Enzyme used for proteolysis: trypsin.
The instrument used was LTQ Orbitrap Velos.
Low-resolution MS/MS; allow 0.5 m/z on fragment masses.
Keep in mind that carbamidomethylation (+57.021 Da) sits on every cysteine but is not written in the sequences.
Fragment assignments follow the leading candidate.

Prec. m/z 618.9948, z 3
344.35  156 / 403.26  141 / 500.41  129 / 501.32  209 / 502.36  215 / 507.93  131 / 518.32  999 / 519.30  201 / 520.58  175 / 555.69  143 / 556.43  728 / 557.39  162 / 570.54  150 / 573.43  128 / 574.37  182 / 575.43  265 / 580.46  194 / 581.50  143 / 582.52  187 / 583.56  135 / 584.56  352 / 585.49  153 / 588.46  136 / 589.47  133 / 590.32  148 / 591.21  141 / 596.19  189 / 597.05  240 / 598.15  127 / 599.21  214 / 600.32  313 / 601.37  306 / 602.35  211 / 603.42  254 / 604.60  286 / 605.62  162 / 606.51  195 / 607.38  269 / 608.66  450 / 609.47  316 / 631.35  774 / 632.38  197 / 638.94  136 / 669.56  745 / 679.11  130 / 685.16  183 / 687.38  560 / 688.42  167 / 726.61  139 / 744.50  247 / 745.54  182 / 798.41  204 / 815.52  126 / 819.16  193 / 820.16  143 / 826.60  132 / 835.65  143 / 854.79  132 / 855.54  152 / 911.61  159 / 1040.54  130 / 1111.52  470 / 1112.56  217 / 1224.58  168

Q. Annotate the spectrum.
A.
* 403.26 = y3 +QQK
* 518.32 = y4 +D
* 631.35 = y5 +L
* 744.50 = y6 +L
* 815.52 = y7 +A
* 835.65 = y14²⁺
* 798.41 = b7
* 911.61 = b8 +L
* 1040.54 = b9 +E
* 1111.52 = b10 +A
* 556.43 = b10²⁺
* 669.56 = b12²⁺ +LL
* 519.30 = y4 M+1
* 632.38 = y5 M+1
* 1112.56 = b10 M+1

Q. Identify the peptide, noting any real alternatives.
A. ANEQIELLEALLDQQK [high]